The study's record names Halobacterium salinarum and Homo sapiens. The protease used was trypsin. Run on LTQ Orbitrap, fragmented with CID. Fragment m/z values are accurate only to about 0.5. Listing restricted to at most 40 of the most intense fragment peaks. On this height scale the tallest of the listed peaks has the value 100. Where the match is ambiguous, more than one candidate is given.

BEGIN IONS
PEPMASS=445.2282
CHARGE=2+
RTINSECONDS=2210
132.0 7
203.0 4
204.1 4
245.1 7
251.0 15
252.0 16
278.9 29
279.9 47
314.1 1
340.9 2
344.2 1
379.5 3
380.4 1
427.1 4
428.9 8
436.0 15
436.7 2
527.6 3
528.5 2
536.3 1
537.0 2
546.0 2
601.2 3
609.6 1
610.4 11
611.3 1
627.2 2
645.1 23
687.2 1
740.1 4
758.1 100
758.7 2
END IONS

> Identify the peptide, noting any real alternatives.
SDIDDVIL
Posterior probability: 95%
Not ruled out: none found

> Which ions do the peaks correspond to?
y1+ = 132.0, b2+ = 203.0, y2+ = 245.1, parent-H2O++ = 436.0, b6+ = 645.1, b7-H2O+ = 740.1, b7+ = 758.1

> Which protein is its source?
Chaperone protein DnaK (dnaK, Q9HRY2, Halobacterium salinarum), residues 305 to 312.